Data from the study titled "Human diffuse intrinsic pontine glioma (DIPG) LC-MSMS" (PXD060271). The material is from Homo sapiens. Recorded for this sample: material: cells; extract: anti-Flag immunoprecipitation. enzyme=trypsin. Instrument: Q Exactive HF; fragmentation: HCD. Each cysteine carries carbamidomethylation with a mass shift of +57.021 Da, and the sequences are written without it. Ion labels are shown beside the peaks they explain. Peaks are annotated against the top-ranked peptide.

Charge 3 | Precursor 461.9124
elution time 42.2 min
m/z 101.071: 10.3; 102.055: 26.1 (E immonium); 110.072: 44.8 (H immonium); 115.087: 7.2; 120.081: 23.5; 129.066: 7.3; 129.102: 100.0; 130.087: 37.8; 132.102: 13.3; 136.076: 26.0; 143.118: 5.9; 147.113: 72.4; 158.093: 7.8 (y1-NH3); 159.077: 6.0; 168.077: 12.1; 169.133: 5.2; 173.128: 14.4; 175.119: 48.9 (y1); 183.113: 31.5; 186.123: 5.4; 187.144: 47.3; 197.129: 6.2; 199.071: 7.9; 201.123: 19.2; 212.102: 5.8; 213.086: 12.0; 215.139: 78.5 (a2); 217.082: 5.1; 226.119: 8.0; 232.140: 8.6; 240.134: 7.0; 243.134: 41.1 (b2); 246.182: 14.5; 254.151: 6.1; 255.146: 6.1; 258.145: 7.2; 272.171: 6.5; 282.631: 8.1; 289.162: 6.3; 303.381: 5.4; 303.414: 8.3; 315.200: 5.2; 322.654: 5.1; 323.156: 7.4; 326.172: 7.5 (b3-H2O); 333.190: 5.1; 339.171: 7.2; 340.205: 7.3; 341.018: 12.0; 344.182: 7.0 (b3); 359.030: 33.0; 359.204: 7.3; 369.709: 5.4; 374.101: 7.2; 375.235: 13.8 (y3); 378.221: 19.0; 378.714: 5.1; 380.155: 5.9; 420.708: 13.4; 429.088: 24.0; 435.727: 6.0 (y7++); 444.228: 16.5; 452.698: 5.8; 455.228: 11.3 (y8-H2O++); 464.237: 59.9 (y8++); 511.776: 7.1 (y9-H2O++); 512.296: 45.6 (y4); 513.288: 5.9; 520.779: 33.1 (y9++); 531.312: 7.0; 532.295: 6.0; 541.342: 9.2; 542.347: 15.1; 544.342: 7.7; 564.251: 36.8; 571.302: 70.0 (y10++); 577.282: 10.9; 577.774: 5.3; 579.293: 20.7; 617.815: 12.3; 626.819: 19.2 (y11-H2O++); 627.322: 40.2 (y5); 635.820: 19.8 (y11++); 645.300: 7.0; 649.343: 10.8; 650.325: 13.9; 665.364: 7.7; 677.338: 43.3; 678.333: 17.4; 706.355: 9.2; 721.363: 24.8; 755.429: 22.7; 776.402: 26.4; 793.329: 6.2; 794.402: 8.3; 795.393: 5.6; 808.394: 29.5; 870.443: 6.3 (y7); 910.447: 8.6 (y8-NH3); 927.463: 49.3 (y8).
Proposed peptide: LETLGDKDHSIR - 99%
Modified residues: none
Theoretical neutral mass: 1382.7154 Da
Error: -0.0 ppm
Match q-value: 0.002
Organism: Homo sapiens
Observed mass: 1382.715 Da
Termini: one end was not made by the enzyme
Residues the ladder does not order: D6-K7, S10-I11